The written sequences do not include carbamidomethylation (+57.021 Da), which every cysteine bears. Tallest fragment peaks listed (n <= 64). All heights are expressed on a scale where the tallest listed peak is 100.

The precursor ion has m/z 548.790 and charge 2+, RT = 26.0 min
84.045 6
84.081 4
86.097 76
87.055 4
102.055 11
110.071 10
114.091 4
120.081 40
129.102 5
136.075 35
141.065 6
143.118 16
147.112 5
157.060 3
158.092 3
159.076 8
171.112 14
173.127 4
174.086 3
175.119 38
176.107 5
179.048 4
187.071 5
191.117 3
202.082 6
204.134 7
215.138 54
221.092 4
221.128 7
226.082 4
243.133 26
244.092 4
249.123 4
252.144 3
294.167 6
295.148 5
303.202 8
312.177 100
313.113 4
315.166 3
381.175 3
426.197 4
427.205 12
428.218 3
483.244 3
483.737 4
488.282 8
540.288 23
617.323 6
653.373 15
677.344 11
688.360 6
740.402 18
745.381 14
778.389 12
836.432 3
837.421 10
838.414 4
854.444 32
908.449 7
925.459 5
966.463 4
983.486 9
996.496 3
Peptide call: LENSLLDHR
P(correct): 0.99
Mods: none; Chemical formula: C46H77N15O16; Theoretical neutral mass: 1095.5673 Da; Share of listed intensity explained: 64%; Cleavages seen: 8 of 8; Protein: Carbonic anhydrase 6 (CA6, P23280); Residues: 247-255; Residues whose order the peaks leave open: none
Annotated peaks: E-H2O immonium 84.045, L/I immonium 86.097, N immonium 87.055, E immonium 102.055, H immonium 110.071, y1-NH3 158.092, internal-NS-CO 174.086, y1 175.119, internal-NS 202.082, a2 215.138, internal-EN-H2O 226.082, b2 243.133, internal-EN 244.092, y2-H2O 294.167, y2-NH3 295.148, y2 312.177, internal-NSL 315.166, b4-H2O 426.197, y3 427.205, y8-H2O++ 483.244, y8-NH3++ 483.737, y4 540.288, y5 653.373, y6 740.402, y7-H2O 836.432, y7-NH3 837.421, y7 854.444, y8-NH3 966.463, y8 983.486

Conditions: Sample: Homo sapiens. Proteolytic enzyme: trypsin. MS/MS on Q Exactive, fragmentation by HCD.